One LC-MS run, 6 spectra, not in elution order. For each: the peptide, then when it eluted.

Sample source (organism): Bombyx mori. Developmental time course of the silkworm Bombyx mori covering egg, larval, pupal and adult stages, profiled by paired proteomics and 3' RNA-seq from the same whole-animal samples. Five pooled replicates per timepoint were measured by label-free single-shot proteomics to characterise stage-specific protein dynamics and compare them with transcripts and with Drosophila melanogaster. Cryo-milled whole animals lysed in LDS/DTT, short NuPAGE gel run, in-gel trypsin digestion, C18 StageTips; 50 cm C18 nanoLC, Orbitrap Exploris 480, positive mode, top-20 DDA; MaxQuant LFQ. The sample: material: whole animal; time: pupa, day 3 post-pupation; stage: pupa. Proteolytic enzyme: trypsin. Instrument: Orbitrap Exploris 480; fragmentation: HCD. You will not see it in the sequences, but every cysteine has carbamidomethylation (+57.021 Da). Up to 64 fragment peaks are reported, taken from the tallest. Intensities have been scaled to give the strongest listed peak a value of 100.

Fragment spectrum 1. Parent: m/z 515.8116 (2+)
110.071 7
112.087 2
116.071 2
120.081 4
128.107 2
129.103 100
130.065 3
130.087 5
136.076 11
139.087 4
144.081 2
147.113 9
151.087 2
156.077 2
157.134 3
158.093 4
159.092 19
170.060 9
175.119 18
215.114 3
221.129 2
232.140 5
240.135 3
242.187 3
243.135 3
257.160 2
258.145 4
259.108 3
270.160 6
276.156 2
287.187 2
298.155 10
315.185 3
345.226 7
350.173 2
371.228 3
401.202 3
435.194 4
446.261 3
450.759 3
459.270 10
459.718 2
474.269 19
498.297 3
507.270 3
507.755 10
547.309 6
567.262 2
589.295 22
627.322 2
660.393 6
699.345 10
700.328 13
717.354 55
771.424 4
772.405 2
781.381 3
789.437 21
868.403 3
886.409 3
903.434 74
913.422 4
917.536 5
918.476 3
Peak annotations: y1-18 129.10 | y1-17 130.09 | y1 147.11 | b2 242.19 | y2-18 258.15 | y2 276.16 | b3 371.23 | y4 446.26 | y8-17^2 450.76 | y8^2 459.27 | y5 547.31 | y6 660.39 | y7-18 771.42 | y7-17 772.41 | y7 789.44 | y8 917.54
Proposed sequence: IKEITGLEK [firm, 99%]
Looks chimeric with: KWQDELGR (2+, m/z 516.27): y1 175.12 | y2 232.14 | y3 345.23 | y4 474.27 | y5 589.30 | y6 717.35 | y7 903.43
RT (min): 41.7

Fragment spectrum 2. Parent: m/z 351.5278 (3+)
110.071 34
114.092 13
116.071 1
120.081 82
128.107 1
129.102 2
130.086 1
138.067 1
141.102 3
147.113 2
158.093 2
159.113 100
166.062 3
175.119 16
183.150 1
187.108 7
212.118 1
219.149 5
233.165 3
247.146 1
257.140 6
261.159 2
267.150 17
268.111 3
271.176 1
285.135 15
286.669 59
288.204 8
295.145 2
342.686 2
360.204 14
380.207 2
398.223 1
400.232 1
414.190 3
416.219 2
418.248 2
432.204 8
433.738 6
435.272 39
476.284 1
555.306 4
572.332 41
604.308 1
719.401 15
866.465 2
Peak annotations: immonium H 110.07 | immonium F 120.08 | y1-17 158.09 | a2 159.11 | y1 175.12 | b2 187.11 | VF-28 internal 219.15 | FI-28 internal 233.17 | VF internal 247.15 | FH-28 internal 257.14 | FI internal 261.16 | FF-28 internal 267.15 | y2-17 271.18 | FH internal 285.14 | y4^2 286.67 | y2 288.20 | FF internal 295.15 | y5^2 360.20 | y3-17 418.25 | FFH internal 432.20 | y6^2 433.74 | y3 435.27 | y4-17 555.31 | y4 572.33 | y5 719.40 | y6 866.47
Proposed sequence: SVFFHFIR [firm, 99%]
RT (min): 83.8

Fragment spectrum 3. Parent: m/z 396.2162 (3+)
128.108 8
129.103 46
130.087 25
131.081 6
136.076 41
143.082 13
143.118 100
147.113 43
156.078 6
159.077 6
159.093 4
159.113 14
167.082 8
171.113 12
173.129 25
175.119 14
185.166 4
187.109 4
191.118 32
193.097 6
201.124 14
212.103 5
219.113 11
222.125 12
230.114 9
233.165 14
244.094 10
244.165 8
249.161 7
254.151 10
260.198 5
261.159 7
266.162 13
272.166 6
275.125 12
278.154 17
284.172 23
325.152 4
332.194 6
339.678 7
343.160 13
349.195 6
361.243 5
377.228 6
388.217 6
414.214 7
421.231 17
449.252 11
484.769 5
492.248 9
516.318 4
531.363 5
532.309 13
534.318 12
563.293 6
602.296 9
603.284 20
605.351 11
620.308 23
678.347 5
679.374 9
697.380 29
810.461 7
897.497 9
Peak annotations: y1-18 129.10 | y1-17 130.09 | immonium Y 136.08 | y1 147.11 | a2 191.12 | AAS-18 internal 212.10 | b2 219.11 | AAS internal 230.11 | y2-18 266.16 | y2 284.17 | y5^2 349.20 | YLH internal 414.21 | y3 421.23 | y7^2 449.25 | y8^2 484.77 | y4 534.32 | y5 697.38 | y6 810.46 | y7 897.50
Proposed sequence: FAASLYLHHK [firm, 99%]
RT (min): 48.1

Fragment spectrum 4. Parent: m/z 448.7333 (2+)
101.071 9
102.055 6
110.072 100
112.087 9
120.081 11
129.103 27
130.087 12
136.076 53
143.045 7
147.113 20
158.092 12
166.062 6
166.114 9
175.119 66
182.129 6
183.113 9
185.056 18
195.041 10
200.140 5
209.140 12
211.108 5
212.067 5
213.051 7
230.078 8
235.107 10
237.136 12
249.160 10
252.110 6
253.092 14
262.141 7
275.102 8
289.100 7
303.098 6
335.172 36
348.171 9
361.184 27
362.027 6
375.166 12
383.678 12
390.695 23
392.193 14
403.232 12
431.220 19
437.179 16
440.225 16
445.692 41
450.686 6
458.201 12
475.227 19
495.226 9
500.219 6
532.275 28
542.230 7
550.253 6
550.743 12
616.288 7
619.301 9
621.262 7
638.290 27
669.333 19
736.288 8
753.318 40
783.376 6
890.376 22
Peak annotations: immonium E 102.06 | immonium H 110.07 | immonium R-17 112.09 | y1-17 158.09 | y1 175.12 | a2 200.14 | b2-17 211.11 | y5^2 335.17 | b3-17 348.17 | y6-17^2 383.68 | y6^2 392.19 | y3 403.23 | precursor-17^2 440.23 | y4 532.28 | y5 669.33 | y6 783.38
Proposed sequence: LNHELDR [firm, 99%]
Looks chimeric with: DNQVHDYNGER (3+, m/z 449.53): b2 230.08 | y3 361.18 | y4 475.23 | y5 638.29 | y6 753.32 | y7 890.38
RT (min): 22.4

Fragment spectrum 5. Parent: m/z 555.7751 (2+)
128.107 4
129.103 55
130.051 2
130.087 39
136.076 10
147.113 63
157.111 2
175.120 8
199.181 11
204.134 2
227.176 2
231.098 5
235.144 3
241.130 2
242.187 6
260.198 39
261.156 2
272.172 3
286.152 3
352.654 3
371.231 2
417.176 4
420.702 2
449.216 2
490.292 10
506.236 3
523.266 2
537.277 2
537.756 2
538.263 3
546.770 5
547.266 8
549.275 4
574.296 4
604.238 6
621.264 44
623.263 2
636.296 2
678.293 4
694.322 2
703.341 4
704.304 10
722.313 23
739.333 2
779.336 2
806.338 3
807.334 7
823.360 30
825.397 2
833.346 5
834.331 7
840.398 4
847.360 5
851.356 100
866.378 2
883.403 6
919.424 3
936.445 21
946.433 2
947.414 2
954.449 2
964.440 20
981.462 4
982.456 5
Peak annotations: y1-18 129.10 | y1-17 130.09 | immonium Y 136.08 | y1 147.11 | TE internal 231.10 | y2-18 242.19 | y2 260.20 | b2 286.15 | b6-18^2 352.65 | y3-18 371.23 | b7-18^2 417.18 | b3 449.22 | y4 490.29 | b4 506.24 | precursor-18^2 546.77 | precursor-17^2 547.27 | b5-17 604.24 | b5 621.26 | a6 694.32 | b6-18 704.30 | b6 722.31 | a7 823.36 | y7 825.40 | b7-18 833.35 | b7-17 834.33 | b7 851.36 | a8 936.45 | b8-18 946.43 | b8-17 947.41 | y8 954.45 | b8 964.44
Proposed sequence: REYGDTELK [firm, 99%]
RT (min): 29.4

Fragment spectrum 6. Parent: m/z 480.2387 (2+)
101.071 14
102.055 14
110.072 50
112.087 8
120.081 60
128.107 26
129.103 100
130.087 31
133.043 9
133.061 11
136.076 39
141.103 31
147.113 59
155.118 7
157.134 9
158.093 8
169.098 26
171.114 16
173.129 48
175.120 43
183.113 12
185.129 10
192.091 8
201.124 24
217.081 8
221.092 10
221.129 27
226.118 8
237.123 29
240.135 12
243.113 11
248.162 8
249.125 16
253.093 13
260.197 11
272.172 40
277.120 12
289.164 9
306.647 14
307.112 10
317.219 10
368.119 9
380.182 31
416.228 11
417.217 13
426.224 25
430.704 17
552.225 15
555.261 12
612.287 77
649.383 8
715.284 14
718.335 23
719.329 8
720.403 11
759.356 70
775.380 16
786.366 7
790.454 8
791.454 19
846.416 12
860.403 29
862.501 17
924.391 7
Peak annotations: immonium E 102.06 | immonium H 110.07 | immonium R-17 112.09 | immonium F 120.08 | y1-17 158.09 | a2 173.13 | y1 175.12 | b2-18 183.11 | b2 201.12 | y2 289.16 | y5^2 306.65 | y6^2 380.18 | y3 426.22 | y7^2 430.70 | y4 555.26 | y5 612.29 | y6 759.36 | y7 860.40
Proposed sequence: VTFGEHNR [firm, 99%]
RT (min): 26.9